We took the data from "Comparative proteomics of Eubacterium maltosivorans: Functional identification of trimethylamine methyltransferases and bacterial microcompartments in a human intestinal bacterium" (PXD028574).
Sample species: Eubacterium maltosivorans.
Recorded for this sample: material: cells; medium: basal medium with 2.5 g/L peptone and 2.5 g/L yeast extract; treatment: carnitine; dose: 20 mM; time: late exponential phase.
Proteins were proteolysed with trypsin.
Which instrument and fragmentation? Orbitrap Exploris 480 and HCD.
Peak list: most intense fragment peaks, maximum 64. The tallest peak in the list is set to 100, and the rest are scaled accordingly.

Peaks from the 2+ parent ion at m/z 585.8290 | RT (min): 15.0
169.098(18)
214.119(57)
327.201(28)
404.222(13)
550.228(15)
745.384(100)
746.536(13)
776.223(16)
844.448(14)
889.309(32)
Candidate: VNIVPNSTGAAK
Confidence: moderate
Alternative assignments: none found
Fragment assignments: 745.384 is y8; 844.448 is y9; 214.119 is b2; 327.201 is b3